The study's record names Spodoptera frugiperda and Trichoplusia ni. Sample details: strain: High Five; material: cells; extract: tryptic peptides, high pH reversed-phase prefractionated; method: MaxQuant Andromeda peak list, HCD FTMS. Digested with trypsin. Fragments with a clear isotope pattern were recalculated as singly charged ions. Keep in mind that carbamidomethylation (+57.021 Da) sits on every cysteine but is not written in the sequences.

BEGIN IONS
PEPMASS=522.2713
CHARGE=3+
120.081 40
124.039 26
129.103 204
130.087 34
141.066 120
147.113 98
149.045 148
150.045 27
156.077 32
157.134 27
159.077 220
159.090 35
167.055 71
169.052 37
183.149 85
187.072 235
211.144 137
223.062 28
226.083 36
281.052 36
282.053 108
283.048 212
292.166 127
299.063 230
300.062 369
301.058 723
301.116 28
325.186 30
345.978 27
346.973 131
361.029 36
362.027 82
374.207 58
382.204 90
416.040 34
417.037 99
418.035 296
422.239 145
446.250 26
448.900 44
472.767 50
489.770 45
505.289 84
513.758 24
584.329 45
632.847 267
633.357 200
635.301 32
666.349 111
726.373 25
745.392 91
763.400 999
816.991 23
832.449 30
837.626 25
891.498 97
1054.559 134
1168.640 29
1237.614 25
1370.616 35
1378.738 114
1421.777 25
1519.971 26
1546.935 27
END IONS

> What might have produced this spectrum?
GENPLYKPPTSSFK (almost certain)

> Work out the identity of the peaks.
[(120.08, "imm(F)"), (129.10, "y1-H2O"), (130.09, "y1-NH3"), (147.11, "y1"), (159.08, "a2"), (187.07, "b2"), (301.12, "b3"), (325.19, "internal NPL"), (374.21, "internal PLY"), (382.20, "y7^2+"), (422.24, "y11^3+"), (446.25, "y8^2+"), (584.33, "y10^2+"), (632.85, "y11^2+"), (666.35, "y6"), (745.39, "y7-H2O"), (763.40, "y7"), (891.50, "y8"), (1054.56, "y9"), (1378.74, "y12")]